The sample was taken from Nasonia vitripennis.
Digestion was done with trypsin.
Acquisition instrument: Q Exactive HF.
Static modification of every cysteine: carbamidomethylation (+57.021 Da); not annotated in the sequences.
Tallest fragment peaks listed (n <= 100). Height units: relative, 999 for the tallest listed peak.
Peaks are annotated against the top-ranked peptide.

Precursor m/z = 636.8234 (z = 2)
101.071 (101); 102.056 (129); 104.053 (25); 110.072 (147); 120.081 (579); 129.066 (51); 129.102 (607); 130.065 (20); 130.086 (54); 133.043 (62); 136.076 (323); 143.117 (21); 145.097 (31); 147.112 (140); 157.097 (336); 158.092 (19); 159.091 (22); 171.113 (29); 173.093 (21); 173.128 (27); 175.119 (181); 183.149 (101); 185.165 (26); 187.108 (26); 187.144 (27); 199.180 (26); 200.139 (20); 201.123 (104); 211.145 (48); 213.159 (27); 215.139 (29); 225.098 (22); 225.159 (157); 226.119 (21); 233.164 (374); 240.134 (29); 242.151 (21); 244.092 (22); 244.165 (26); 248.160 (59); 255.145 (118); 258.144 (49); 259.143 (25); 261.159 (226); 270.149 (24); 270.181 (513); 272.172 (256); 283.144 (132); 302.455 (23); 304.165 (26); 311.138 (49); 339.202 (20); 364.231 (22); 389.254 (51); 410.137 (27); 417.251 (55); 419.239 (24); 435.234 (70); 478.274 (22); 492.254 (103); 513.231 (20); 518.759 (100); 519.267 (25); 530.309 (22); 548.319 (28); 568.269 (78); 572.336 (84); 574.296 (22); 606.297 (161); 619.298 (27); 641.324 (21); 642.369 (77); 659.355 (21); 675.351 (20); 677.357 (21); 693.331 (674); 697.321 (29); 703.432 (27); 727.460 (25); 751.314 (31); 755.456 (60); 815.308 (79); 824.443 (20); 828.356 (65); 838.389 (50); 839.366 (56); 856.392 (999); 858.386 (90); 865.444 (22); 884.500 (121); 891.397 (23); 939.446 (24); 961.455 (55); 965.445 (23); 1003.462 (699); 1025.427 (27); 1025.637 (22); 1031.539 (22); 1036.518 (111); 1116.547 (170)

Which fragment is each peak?
F immonium	120.081
a2	129.102
Y immonium	136.076
b2	157.097
y1-17	158.092
y1	175.119
internal-VL-28	185.165
internal-VL	213.159
internal-LF-28	233.164
y2-17	255.145
internal-LF	261.159
b3	270.181
y2	272.172
internal-FY-28	283.144
internal-FY	311.138
a4	389.254
b4	417.251
y3	435.234
y4	492.254
y5	606.297
y6	693.331
y7-18	838.389
y7-17	839.366
y7	856.392
y8	1003.462
y9	1116.547

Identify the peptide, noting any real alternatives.
GVLFYSNGYPR (very strong, 99%)
Probably mixed in: LIHNPEYFNDENPFR [z=3] - b3 364.231, y3 419.239, b4 478.274, y7 891.397